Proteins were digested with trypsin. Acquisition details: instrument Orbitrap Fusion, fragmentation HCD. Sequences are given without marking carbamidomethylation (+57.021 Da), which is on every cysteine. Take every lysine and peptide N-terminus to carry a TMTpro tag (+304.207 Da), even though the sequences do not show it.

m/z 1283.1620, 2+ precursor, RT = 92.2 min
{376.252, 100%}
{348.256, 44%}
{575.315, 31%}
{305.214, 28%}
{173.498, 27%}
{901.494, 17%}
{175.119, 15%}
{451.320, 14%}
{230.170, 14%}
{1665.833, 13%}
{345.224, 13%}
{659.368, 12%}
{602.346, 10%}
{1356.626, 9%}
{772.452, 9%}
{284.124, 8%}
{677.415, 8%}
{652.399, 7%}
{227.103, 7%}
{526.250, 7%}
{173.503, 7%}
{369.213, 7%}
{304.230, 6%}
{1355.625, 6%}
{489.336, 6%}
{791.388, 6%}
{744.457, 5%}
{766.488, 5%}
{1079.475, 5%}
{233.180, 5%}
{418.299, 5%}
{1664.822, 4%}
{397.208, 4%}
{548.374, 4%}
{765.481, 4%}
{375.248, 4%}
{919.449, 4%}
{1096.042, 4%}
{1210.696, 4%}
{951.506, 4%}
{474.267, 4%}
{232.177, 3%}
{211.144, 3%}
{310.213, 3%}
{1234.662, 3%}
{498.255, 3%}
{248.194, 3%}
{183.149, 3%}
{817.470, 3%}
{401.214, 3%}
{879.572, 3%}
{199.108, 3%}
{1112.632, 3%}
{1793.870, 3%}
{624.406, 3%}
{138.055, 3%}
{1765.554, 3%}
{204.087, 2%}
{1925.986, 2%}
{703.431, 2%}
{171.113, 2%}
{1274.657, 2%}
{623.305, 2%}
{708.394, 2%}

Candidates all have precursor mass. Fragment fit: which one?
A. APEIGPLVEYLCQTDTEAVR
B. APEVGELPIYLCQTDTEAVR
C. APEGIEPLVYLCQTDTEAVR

Best fit: C

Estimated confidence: very high
Ions assigned:
ion	m/z
int(GI)	171.113
y1	175.119
int(PL-CO)	183.149
int(PE-CO)	199.108
int(PL)	211.144
int(PE)	227.103
int(PEG)	284.124
cleaved tag	305.214
int(PLV)	310.213
y3	345.224
a1	348.256
b1	376.252
int(PEGI)	397.208
y4	474.267
int(PEGIE)	526.250
y5	575.315
b3	602.346
int(PEGIEP)	623.305
b4	659.368
a5	744.457
b5	772.452
y7	791.388
b6	901.494
y8	919.449
y9	1079.475
b9	1210.696
parent-NH3 2+	1274.657
y11	1355.625
y11 iso1	1356.626
y14	1664.822
y15	1793.870